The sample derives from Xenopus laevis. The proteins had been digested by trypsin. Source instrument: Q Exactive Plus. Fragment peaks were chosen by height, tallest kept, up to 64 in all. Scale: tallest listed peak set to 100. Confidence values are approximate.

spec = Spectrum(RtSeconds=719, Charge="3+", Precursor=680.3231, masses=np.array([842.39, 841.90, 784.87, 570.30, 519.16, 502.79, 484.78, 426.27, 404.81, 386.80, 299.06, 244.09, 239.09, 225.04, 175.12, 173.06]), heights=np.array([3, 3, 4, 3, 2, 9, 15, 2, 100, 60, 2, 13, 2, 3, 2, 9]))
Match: DGALNGEQDKQQSNEHLR, probability 0.90
Chemical formula: C81H131N29O33 | Calculated mass: 2037.9464 Da | Error: +0.5 ppm | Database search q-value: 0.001 | Neutral mass: 2037.947 Da | Order not shown by the fragments: D1-G2, G6-D9, K10-L17
Identified fragments: 173.06 = b2 | 175.12 = y1 | 244.09 = b3 | 570.30 = y9++ | 784.87 = y13++ | 841.90 = y14++